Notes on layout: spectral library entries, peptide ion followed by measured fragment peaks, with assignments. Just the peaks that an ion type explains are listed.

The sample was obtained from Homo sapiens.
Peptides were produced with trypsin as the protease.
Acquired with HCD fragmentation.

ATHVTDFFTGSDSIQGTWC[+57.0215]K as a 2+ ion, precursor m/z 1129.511
- 159.0927 (5) W immonium,
- 209.1387 (11) internal HV-28,
- 237.1340 (19) internal HV,
- 292.1394 (22) b3-18,
- 307.1434 (24) y2,
- 310.1508 (100) b3,
- 347.1157 (4) internal WC[+57.0215],
- 381.2226 (18) a4,
- 409.2179 (58) b4,
- 453.2082 (6) internal HVTD,
- 492.2575 (5) b5-18,
- 493.2198 (22) y3,
- 510.2658 (12) b5,
- 607.2792 (6) b6-18,
- 625.2924 (32) b6,
- 651.2904 (36) y5,
- 754.3610 (3) b7-18,
- 762.3275 (14) y6-17,
- 772.3630 (28) b7,
- 779.3530 (25) y6,
- 875.4031 (5) y7-17,
- 919.4366 (22) b8,
- 976.4561 (5) b18^2+,
- 979.4572 (24) y8,
- 1002.4592 (5) b9-18,
- 1020.4747 (6) b9,
- 1043.4722 (13) y18^2+,
- 1043.9666 (18) y18^2+ iso1,
- 1094.5135 (6) y9,
- 1120.5105 (15) p-18^2+,
- 1164.5471 (5) b11,
- 1181.5286 (11) y10,
- 1238.5491 (27) y11,
- 1339.5920 (37) y12,
- 1461.6488 (12) b14-18,
- 1479.6815 (7) b14,
- 1486.6603 (30) y13,
- 1607.7120 (5) b15,
- 1633.7346 (21) y14,
- 1748.7708 (27) y15,
- 1832.7850 (6) y16-17,
- 1849.8125 (48) y16,
- 1948.8784 (7) y17
P(correct): 99%